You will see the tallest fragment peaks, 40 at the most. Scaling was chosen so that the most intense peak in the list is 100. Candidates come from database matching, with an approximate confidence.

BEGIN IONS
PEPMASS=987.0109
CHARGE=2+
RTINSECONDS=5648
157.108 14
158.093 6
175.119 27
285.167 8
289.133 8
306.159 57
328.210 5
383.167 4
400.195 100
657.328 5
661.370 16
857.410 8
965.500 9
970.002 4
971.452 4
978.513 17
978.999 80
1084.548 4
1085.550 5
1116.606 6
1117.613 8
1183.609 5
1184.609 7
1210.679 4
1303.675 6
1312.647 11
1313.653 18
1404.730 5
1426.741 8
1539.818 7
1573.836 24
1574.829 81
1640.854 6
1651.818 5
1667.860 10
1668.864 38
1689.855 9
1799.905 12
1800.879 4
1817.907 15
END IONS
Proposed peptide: RQDGLTGENLVELLEMR
Reliability: 99%
Mods: none; Molecular formula: C82H141N25O29S; Matched intensity: 52%; Bond coverage: 9 of 16; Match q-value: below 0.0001; From protein: 30S ribosomal protein S4 (rpsD, A0ACD4BAF8); Measured neutral mass: 1972.007 Da
Fragment matches:
175.119  y1+
306.159  y2+
661.370  y5+
1116.606  y9+
1573.836  y14+
285.167  b2+
400.195  b3+
857.410  b8+
971.452  b9+
1084.548  b10+
1183.609  b11+
1312.647  b12+
1667.860  b15+
157.108  y1-H2O+
158.093  y1-NH3+
289.133  y2-NH3+
383.167  b3-NH3+
1085.550  b10+ iso1
1117.613  y9+ iso1
1184.609  b11+ iso1
1313.653  b12+ iso1

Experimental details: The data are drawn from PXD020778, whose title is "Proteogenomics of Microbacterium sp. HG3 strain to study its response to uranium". The specimen is from Microbacterium sp. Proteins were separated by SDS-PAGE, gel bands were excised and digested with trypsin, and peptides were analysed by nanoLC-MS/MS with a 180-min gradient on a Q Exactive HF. Recorded for this sample: strain: HG3. Protein cleavage by trypsin. Data acquired on Q Exactive HF.